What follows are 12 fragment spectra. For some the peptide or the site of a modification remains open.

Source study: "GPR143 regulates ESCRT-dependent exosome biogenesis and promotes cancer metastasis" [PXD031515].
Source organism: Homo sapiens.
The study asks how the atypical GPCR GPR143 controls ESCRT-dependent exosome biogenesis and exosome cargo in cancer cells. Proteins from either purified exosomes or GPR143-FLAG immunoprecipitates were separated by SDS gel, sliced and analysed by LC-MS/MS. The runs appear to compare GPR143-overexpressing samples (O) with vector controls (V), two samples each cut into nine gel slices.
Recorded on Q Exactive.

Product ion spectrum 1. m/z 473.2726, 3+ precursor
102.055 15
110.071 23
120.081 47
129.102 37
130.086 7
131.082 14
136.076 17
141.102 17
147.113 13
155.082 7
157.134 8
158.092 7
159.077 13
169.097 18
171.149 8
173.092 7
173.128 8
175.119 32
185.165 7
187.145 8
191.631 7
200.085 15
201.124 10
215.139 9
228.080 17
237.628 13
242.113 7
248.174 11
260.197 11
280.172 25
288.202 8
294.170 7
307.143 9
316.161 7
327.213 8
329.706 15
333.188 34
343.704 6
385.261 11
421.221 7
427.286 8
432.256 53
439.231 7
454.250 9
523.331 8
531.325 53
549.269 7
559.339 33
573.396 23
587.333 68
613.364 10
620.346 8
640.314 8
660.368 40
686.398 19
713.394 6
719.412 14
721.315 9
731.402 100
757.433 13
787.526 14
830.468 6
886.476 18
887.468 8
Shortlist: {"RLGM(+15.99)IVAEVVSAR at M+1": 0.99}
Modified residues: oxidation on M4; Matched intensity: 53%; Source protein: Telomere length regulation protein TEL2 homolog (TELO2, Q9Y4R8); Stretches of unproven order: R1-G3, S11-A12
Assignments: y1 = 175.119, y3 = 333.188, y4 = 432.256, y5 = 531.325, y6 = 660.368, y7 = 731.402, y8 = 830.468, b3 = 327.213, b4^2+ = 237.628, b5 = 587.333, b5^2+ = 294.170, b6 = 686.398, b6^2+ = 343.704, b7 = 757.433, b8 = 886.476, y1-17 = 158.092, y3-17 = 316.161, y7-18 = 713.394, b5-64 = 523.331, a5 = 559.339, int SA-28 = 131.082, int SA = 159.077, imm E = 102.055, b8 M+1 = 887.468

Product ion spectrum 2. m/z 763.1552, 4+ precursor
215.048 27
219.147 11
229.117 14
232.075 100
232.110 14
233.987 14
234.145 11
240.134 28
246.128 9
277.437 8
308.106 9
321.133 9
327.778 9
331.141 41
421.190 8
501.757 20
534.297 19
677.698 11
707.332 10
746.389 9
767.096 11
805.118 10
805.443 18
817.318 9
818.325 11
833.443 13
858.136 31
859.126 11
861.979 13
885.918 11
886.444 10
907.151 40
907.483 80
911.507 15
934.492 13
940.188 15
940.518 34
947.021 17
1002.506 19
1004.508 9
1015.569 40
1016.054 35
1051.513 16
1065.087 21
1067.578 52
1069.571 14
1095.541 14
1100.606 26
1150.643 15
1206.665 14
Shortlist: {"AC(+57.02)VFC(+57.02)LVAVHAVIGDELKPHLSQLTGSK": 0.99}
Modified residues: carbamidomethylation on C2 and carbamidomethylation on C5; Matched intensity: 66%; Source protein: CLIP-associating protein 2 (CLASP2, O75122); Stretches of unproven order: A1-C2, G14-K18, P19-G26, S27-K28
Assignments: y2 = 234.145, y10 = 1067.578, y10^2+ = 534.297, y15^2+ = 805.443, y16^2+ = 861.979, y17^2+ = 911.507, y18^2+ = 947.021, y19^2+ = 1015.569, y20^2+ = 1065.087, y21^2+ = 1100.606, y22^3+ = 767.096, y23^2+ = 1206.665, y24^3+ = 858.136, y25^3+ = 907.151, y26^3+ = 940.188, b2 = 232.075, b3 = 331.141, b9-18 = 1002.506, int FC(+57.02) = 308.106, int FC(+57.02)L = 421.190, y25^3+ M+1 = 907.483, y26^3+ M+1 = 940.518, y19^2+ M+1 = 1016.054

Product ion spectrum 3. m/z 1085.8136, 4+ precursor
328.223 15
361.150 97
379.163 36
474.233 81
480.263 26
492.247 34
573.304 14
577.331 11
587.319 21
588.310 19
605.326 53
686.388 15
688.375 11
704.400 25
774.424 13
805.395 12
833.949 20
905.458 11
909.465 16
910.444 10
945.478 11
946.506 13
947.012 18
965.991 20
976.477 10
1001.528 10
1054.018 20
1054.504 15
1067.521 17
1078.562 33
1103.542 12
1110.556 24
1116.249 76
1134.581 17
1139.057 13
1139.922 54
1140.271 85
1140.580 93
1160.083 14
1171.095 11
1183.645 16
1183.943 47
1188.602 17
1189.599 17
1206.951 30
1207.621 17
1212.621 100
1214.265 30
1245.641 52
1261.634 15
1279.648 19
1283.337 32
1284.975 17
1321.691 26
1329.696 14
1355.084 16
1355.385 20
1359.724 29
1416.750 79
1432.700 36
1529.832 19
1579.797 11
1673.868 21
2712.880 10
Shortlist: no reliable match

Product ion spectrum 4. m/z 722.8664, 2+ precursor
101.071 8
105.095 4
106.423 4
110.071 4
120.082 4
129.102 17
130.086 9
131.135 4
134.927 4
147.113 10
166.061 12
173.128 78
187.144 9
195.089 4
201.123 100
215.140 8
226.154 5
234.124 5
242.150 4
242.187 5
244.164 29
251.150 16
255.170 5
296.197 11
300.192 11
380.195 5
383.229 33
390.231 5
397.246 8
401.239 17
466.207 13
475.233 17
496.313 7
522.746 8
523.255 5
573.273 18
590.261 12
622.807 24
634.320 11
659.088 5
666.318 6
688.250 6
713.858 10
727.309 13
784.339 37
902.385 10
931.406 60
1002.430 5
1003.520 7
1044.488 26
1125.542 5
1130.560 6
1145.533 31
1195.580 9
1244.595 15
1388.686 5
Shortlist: {"TVVTIFGHDC(+57.02)APK": 0.99}
Modified residues: carbamidomethylation on C10; Matched intensity: 78%; Source protein: SH3 domain-binding protein 4 (SH3BP4, Q9P0V3); Stretches of unproven order: T1-V2, C10-A11
Assignments: y1 = 147.113, y2 = 244.164, y4 = 475.233, y5 = 590.261, y6 = 727.309, y7 = 784.339, y8 = 931.406, y8^2+ = 466.207, y9 = 1044.488, y9^2+ = 522.746, y10 = 1145.533, y10^2+ = 573.273, y11 = 1244.595, y11^2+ = 622.807, b2 = 201.123, b3 = 300.192, b4 = 401.239, y1-18 = 129.102, y1-17 = 130.086, y2-18 = 226.154, b4-18 = 383.229, b5-18 = 496.313, a2 = 173.128, precursor-18^2+ = 713.858, int TI-28 = 187.144, int GH = 195.089, int TI = 215.140, imm H = 110.071, imm F = 120.082, y9^2+ M+1 = 523.255

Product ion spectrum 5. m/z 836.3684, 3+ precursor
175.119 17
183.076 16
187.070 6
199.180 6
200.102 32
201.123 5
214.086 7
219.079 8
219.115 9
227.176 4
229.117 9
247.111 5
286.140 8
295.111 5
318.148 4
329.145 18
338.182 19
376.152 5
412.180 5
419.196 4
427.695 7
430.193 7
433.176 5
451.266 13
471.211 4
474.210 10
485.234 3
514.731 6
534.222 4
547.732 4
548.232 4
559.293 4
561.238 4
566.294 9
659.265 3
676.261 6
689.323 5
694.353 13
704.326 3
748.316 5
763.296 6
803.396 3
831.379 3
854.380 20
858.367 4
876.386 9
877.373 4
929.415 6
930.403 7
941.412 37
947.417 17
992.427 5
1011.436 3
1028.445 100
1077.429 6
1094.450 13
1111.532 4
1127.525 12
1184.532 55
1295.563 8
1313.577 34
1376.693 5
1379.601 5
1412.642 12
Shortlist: {"AQETMDSLAM(+15.99)VEGVSSC(+57.02)QDLYR at M+1": 0.99}
Modified residues: oxidation on M10 and carbamidomethylation on C17; Matched intensity: 86%; Source protein: Dynein axonemal assembly factor 5 (DNAAF5, Q86Y56); Stretches of unproven order: A1-Q2
Assignments: y1 = 175.119, y2 = 338.182, y3 = 451.266, y4 = 566.294, y5 = 694.353, y6 = 854.380, y6^2+ = 427.695, y7 = 941.412, y7^2+ = 471.211, y8 = 1028.445, y8^2+ = 514.731, y9 = 1127.525, y10 = 1184.532, y11 = 1313.577, y12 = 1412.642, b2 = 200.102, b3 = 329.145, b4 = 430.193, b5 = 561.238, b6 = 676.261, b7 = 763.296, b8 = 876.386, b9 = 947.417, b10 = 1094.450, b13 = 1379.601, y8-17 = 1011.436, y11-18 = 1295.563, b2-17 = 183.076, b4-18 = 412.180, b8-18 = 858.367, b9-18 = 929.415, b10-17 = 1077.429, int EG = 187.070, int SL = 201.123, int AM(+15.99) = 219.079, int M(+15.99)V-28 = 219.115, int VE = 229.117, int M(+15.99)V = 247.111, int VEG = 286.140, int AM(+15.99)V = 318.148, int M(+15.99)VE = 376.152, int SLAM(+15.99) = 419.196, int M(+15.99)VEG = 433.176, b9-18 M+1 = 930.403

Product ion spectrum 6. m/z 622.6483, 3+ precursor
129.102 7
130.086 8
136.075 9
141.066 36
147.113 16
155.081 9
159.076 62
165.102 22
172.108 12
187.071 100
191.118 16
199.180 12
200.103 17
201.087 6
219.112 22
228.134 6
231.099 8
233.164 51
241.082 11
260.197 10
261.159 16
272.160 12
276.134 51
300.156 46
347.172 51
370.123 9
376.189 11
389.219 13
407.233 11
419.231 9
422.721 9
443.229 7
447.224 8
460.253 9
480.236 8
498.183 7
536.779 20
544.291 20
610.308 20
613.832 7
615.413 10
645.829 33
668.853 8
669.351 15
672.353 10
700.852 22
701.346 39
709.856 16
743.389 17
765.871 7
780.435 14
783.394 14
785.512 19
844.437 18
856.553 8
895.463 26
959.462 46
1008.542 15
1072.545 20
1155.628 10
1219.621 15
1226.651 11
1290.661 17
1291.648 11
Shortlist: {"GELFQAFIDTAQHM(+15.99)LK at M+1": 0.99}
Modified residues: oxidation on M14; Matched intensity: 83%; Source protein: Gamma-tubulin complex component 4 (TUBGCP4, Q9UGJ1); Stretches of unproven order: G1-E2
Assignments: y1 = 147.113, y2 = 260.197, y3 = 407.233, y4 = 544.291, y5 = 672.353, y6 = 743.389, y7 = 844.437, y7^2+ = 422.721, y8 = 959.462, y8^2+ = 480.236, y9 = 1072.545, y9^2+ = 536.779, y10 = 1219.621, y10^2+ = 610.308, y11 = 1290.661, y11^2+ = 645.829, y12^2+ = 709.856, y13^2+ = 783.394, b2 = 187.071, b3 = 300.156, b4 = 447.224, y1-18 = 129.102, y1-17 = 130.086, y3-18 = 389.219, y7-64 = 780.435, y8-64 = 895.463, y9-64 = 1008.542, y10-64 = 1155.628, y11-64 = 1226.651, y11-64^2+ = 613.832, y12-18^2+ = 700.852, y12-17^2+ = 701.346, a2 = 159.076, a3 = 272.160, a4 = 419.231, int QA-28 = 172.108, int AF-28 = 191.118, int QA = 200.103, int AF = 219.112, int LF-28 = 233.164, int LF = 261.159, int FQ = 276.134, int FQA = 347.172, int FID = 376.189, int LFQA = 460.253, y11 M+1 = 1291.648

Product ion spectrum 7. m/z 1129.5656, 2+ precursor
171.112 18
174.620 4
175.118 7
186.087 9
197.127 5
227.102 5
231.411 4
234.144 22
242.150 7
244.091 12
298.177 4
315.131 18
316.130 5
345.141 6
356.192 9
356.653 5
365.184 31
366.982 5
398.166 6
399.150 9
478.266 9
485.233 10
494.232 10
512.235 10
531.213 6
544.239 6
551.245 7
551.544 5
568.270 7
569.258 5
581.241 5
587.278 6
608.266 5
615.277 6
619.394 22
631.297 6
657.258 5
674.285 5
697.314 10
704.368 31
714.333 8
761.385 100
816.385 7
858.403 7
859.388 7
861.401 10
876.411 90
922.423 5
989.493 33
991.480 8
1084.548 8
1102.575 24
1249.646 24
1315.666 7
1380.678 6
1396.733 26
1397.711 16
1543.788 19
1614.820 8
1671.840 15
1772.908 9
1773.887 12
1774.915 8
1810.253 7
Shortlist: no confident match

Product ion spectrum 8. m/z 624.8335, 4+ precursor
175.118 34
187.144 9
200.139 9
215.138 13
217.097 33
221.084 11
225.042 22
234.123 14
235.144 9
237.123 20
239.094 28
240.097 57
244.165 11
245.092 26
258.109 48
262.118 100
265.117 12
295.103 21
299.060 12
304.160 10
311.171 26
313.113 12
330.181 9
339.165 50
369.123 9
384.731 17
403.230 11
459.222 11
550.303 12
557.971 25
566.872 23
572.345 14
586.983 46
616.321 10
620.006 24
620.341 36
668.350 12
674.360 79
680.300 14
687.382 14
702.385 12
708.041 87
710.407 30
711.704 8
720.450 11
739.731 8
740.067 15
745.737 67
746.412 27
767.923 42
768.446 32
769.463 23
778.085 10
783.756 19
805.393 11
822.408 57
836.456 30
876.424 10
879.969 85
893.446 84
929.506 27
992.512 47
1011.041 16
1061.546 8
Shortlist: unidentified

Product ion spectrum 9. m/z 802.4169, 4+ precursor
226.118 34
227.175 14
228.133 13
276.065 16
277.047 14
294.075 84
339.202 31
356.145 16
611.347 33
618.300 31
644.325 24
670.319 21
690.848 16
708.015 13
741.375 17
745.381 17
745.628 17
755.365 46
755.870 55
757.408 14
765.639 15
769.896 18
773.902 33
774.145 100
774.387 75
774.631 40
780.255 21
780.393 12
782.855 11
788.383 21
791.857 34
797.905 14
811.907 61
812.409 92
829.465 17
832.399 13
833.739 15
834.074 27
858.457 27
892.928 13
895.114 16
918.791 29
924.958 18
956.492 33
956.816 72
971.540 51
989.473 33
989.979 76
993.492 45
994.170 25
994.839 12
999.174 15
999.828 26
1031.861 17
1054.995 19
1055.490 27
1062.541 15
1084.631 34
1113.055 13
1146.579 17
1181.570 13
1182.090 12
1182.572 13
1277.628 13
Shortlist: {"LPQLAAIHHNNC(+57.02)MYIAHHLLTLGHQFR at M+1": 0.99}
Modified residues: carbamidomethylation on C12; Matched intensity: 42%; Source protein: Centromere/kinetochore protein zw10 homolog (ZW10, O43264); Stretches of unproven order: A6-I7, N10-Y14, I15-H17, G23-R27
Assignments: y5 = 644.325, y6 = 757.408, y7 = 858.457, y8 = 971.540, y9 = 1084.631, y10^2+ = 611.347, y18^2+ = 1113.055, y19^2+ = 1181.570, y20^3+ = 833.739, y22^3+ = 895.114, y23^3+ = 918.791, y24^3+ = 956.492, y25^3+ = 999.174, y26^4+ = 773.902, b3 = 339.202, b14^2+ = 832.399, b18^3+ = 708.015, precursor-17^4+ = 797.905, y26^4+ M+1 = 774.145, y26^4+ M+2 = 774.387, y26^4+ M+3 = 774.631, y20^3+ M+1 = 834.074, y24^3+ M+1 = 956.816, y19^2+ M+1 = 1182.090, y19^2+ M+2 = 1182.572

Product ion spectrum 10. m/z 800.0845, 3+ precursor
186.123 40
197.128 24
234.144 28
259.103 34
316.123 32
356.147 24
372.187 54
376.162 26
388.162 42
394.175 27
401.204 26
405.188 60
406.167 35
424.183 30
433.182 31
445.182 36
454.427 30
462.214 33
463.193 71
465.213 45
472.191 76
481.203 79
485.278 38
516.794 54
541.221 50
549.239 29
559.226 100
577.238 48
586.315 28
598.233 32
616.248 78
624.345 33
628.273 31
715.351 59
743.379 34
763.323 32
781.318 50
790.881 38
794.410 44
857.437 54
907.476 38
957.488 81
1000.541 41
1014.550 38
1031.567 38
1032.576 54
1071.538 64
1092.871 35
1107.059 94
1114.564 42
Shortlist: {"GKADLTVLDENKNTALHLAC(+57.02)SK": 0.99}
Modified residues: carbamidomethylation on C20; Matched intensity: 37%; Source protein: Serine/threonine-protein phosphatase 6 regulatory ankyrin repeat subunit C (ANKRD52, Q8NB46); Stretches of unproven order: G1-K2, L8-D9, E10-K12, T14-L16, H17-L18, S21-K22
Assignments: y2 = 234.144, y3 = 394.175, y4 = 465.213, y6 = 715.351, y9 = 1000.541, y10 = 1114.564, y13^2+ = 743.379, y15^2+ = 857.437, y17^2+ = 957.488, y19^2+ = 1071.538, y20^2+ = 1107.059, b2 = 186.123, b4 = 372.187, b5 = 485.278, b6 = 586.315, y3-18 = 376.162, precursor-17^3+ = 794.410, int ADLT = 401.204

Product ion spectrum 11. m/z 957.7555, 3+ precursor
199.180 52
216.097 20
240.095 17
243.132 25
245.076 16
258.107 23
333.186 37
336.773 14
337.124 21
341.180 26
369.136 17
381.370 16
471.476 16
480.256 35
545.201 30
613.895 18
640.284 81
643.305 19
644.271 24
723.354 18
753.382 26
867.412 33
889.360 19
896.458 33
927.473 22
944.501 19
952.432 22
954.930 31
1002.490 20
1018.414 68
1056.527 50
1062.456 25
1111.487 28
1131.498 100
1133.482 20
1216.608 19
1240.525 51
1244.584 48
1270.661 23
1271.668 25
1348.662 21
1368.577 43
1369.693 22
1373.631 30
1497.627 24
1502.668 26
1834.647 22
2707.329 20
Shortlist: {"REDIEMDEIIEEQEDENIC(+57.02)FSAR at M+1": 0.99}
Modified residues: carbamidomethylation on C19; Matched intensity: 50%; Source protein: Condensin-2 complex subunit D3 (NCAPD3, P42695); Stretches of unproven order: R1-E5, M6-E8, D15-E16, N17-I18, S21-R23
Assignments: y3 = 333.186, y4 = 480.256, y5 = 640.284, y7 = 867.412, y9 = 1111.487, y10 = 1240.525, y11 = 1368.577, y12 = 1497.627, b5 = 643.305, b8 = 1018.414, b9 = 1131.498, b10 = 1244.584, b11 = 1373.631, b12 = 1502.668, int EQ-18 = 240.095, int IE = 243.132, int ED = 245.076, int EQ = 258.107

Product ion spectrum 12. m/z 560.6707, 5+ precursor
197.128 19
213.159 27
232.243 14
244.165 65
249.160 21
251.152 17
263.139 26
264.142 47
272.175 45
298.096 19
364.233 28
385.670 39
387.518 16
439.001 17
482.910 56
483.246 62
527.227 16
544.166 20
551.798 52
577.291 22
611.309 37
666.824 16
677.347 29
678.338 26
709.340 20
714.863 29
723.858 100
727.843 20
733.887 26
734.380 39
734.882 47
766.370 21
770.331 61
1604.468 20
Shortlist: unidentified